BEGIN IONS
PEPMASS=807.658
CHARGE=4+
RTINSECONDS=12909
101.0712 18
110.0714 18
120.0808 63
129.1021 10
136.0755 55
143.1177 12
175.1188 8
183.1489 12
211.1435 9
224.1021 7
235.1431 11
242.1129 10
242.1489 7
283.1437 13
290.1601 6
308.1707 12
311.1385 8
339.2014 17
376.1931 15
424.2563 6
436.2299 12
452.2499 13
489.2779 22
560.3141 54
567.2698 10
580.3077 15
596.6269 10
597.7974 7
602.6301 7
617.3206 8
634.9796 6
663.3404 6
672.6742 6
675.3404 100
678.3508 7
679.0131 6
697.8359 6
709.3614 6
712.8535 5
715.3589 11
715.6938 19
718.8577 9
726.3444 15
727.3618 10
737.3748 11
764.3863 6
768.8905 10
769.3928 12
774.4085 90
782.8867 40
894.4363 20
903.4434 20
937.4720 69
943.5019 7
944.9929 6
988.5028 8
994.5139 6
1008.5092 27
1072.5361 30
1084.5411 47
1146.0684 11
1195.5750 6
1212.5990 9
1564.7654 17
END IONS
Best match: GLHQMGIKYDGNHIPGSPLQFYVDAINSR
Probability correct: 99%
Explained intensity: 87%
Cleavages seen: 17 of 28
Protein match: Filamin-C (FLNC, Q14315)
Position in protein: 1832-1860
Matched peaks:
675.3404	y6
774.4085	y7
937.4720	y8
120.0808	F immonium
136.0755	Y immonium
560.3141	y5
1084.5411	y9
782.8867	b14++
1072.5361	b20++
1008.5092	b19++
489.2779	y4
903.4434	b17++
894.4363	b17-H2O++
715.6938	b20+++ isotope
101.0712	Q immonium
110.0714	H immonium
1564.7654	b14
339.2014	internal PLQ
580.3077	internal PGSPLQ
376.1931	y3
726.3444	b13++
452.2499	internal PGSPL
283.1437	internal FY-CO
143.1177	a2
183.1489	internal IP-CO
436.2299	b4
308.1707	b3
715.3589	b20+++
737.3748	b7
1146.0684	b21++
242.1129	internal PGS
567.2698	b5
1212.5990	y10
211.1435	internal IP
311.1385	internal FY
175.1188	y1
597.7974	y10-H2O++
242.1489	internal LQ
224.1021	internal PGS-H2O
602.6301	b17+++
764.3863	b21+++
290.1601	b3-H2O
663.3404	y11++
672.6742	b19+++
634.9796	b18+++
1195.5750	y10-NH3

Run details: The specimen is from Homo sapiens. The sample: material: cell line; strain: OVCA433. Digestion protease: trypsin. How were the ions fragmented? By HCD.